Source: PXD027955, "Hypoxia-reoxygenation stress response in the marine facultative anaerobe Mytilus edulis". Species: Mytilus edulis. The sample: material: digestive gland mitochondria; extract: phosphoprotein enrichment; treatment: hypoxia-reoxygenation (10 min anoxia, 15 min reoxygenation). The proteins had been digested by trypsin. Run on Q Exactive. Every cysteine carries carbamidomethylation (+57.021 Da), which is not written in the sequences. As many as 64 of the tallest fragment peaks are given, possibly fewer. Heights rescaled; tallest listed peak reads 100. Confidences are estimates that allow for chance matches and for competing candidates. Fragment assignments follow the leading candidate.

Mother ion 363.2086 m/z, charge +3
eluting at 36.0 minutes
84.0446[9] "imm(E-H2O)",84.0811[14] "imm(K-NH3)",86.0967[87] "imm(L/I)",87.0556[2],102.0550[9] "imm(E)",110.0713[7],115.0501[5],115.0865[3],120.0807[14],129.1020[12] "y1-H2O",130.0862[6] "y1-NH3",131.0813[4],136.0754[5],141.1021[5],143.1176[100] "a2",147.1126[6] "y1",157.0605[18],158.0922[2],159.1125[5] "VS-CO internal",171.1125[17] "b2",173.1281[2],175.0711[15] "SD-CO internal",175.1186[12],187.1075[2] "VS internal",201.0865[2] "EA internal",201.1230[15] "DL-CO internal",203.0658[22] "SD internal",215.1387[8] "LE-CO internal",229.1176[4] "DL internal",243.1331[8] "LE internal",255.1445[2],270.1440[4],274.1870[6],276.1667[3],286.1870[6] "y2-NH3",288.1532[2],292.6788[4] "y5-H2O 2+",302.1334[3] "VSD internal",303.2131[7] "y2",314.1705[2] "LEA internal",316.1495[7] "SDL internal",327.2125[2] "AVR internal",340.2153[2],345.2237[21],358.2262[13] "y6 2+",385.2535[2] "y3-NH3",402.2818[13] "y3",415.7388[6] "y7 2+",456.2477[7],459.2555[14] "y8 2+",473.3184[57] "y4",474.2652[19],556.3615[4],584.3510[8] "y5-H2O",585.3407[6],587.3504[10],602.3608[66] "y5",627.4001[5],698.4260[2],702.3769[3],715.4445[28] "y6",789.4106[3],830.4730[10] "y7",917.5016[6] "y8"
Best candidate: AVSDLEAVRK (confidence 0.99)
PTMs: none; Formula: C46H82N14O16; Theoretical neutral mass: 1086.6033 Da; Error: +0.6 ppm; Matched intensity: 77%; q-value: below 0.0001; Source protein: Endoplasmic reticulum transmembrane protein (MEDL_29477, A0A8S3S1G2); Residues: 175-184; Organism: Mytilus edulis; Measured neutral mass: 1086.604 Da